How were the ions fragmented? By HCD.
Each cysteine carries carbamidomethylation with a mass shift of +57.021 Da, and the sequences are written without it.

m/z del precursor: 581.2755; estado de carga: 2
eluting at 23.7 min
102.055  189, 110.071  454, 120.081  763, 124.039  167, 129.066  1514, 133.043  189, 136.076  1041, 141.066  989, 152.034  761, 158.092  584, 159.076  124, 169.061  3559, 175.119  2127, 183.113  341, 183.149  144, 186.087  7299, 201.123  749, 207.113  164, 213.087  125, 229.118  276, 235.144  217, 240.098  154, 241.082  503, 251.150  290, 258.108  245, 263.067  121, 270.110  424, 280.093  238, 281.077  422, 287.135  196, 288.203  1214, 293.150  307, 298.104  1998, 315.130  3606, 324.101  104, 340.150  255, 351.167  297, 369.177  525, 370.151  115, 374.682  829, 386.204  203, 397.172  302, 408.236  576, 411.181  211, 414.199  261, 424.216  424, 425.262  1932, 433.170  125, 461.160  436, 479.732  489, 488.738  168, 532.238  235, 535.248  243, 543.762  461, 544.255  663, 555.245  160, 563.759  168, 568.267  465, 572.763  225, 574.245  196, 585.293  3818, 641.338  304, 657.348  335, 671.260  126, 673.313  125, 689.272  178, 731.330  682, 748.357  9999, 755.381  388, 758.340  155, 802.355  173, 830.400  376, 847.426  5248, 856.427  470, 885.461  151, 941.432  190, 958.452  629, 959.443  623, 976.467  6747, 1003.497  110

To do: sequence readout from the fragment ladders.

The precursor has m/z 581.2755 and charge 2+, which gives a neutral mass of 1160.536 Da.

The y-ion series, read from the C-terminus, with a start of 19.018 (water plus a proton):
y1 175.119: +156.101 = R
y2 288.203: +113.084 = L/I
y3 425.262: +137.059 = H
y4 585.293: +160.031 = C(+57.02)
y5 748.357: +163.064 = Y
y6 847.426: +99.069 = V
y7 976.467: +129.041 = E
Subtract the last y ion from the whole peptide (MH+): 185.08 = a gap, perhaps A + N, or G + Q

b series | from N-terminus | start H+ (1.007):
b2 186.087: +185.080 = a gap, perhaps A + N, or G + Q
b3 315.130: +129.043 = E
b4 414.199: +99.069 = V

These steps get as far as <185.080>EVYCHLR, leaving the gaps open. Mass does not tell L from I, so L stands for either.

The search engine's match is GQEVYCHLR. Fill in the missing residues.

185.080: GQ, 185.080 by calculation
Its calculated mass is 1160.540 Da, and the precursor gives 1160.536.

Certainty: 99%
Fragment matches: 102.055 = imm E | 110.071 = imm H | 133.043 = imm C(cam) | 136.076 = imm Y | 158.092 = a2 | 169.061 = b2-NH3 | 175.119 = y1 | 186.087 = b2 | 201.123 = EV-CO internal | 229.118 = EV internal | 240.098 = QE-H2O internal | 251.150 = HL internal | 258.108 = QE internal | 287.135 = a3 | 288.203 = y2 | 293.150 = y4^2+ | 298.104 = b3-NH3 | 315.130 = b3 | 324.101 = YC internal | 374.682 = y5^2+ | 386.204 = a4 | 397.172 = b4-NH3 | 408.236 = y3-NH3 | 411.181 = CHL internal | 414.199 = b4 | 424.216 = y6^2+ | 425.262 = y3 | 461.160 = YCH internal | 479.732 = y7-H2O^2+ | 488.738 = y7^2+ | 543.762 = y8-H2O^2+ | 544.255 = y8-NH3^2+ | 568.267 = y4-NH3 | 572.763 = precursor-NH3^2+ | 574.245 = YCHL internal | 585.293 = y4 | 731.330 = y5-NH3 | 748.357 = y5 | 830.400 = y6-NH3 | 847.426 = y6 | 958.452 = y7-H2O | 959.443 = y7-NH3 | 976.467 = y7